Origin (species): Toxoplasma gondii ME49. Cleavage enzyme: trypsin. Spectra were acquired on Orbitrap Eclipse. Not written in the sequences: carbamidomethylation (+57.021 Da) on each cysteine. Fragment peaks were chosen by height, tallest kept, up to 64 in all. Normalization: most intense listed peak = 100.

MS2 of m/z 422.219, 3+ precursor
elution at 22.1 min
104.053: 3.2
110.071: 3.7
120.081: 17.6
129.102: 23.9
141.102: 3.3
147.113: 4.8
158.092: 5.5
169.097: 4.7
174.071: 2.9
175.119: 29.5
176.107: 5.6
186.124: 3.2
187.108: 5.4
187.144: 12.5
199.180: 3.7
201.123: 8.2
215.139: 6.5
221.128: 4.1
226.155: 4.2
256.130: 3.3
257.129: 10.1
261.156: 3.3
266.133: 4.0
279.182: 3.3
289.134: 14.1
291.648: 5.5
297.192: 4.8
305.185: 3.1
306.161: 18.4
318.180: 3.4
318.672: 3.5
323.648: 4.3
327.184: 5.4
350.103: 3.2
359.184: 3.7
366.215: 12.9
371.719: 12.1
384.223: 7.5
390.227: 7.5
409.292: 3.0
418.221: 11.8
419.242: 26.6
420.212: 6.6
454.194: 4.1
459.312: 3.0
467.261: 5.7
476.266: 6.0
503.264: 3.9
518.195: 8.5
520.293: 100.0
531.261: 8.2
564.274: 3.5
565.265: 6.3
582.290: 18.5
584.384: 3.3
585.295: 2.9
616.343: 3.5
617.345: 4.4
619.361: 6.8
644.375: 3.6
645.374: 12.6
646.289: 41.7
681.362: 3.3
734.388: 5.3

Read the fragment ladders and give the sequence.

Precursor (3+) at m/z 422.219: neutral mass 1263.635 Da.

With water plus a proton (19.018) as the starting point, the y ladder from the C-terminus reads:
y1 175.119: +156.101 = R
y2 306.161: +131.042 = M
y3 419.242: +113.081 = L/I
y4 520.293: +101.051 = T
y5 619.361: +99.068 = V
y6 734.388: +115.027 = D
Final y -> MH+: 530.25 = a gap, not read here

b ladder, starting at 1.007 for a proton, read from the N-terminus:
b2 226.155: +225.148 = a gap that could be K + P
b3 297.192: +71.037 = A
b4 384.223: +87.031 = S
b5 531.261: +147.038 = M(+15.99)
b6 646.289: +115.028 = D

Partial sequence: [gap 225.148]ASM(ox)DVTLMR. L stands for leucine or isoleucine, which have the same mass.

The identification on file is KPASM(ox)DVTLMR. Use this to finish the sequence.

- KP: calculated 225.148, observed 225.148
Total: 1263.632 Da calculated, 1263.635 Da from the precursor.

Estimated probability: 99%
Assigned peaks:
ion	m/z
Imm-M	104.053
int. PA-CO	141.102
y1-NH3	158.092
int. PA	169.097
y1	175.119
int. TL-CO	187.144
int. VT	201.123
int. TL	215.139
b2	226.155
int. PAS	256.130
b5-H2O 2+	257.129
b5 2+	266.133
b3-H2O	279.182
y2-NH3	289.134
b3	297.192
y2	306.161
b6 2+	323.648
int. SM(ox)D	350.103
y6-NH3 2+	359.184
b4-H2O	366.215
b4	384.223
y3	419.242
b5-CH4SO	467.261
y4-NH3	503.264
int. PASM(ox)D	518.195
y4	520.293
b5	531.261
b6-CH4SO	582.290
y5	619.361
b6	646.289
b7-CH4SO	681.362
y6	734.388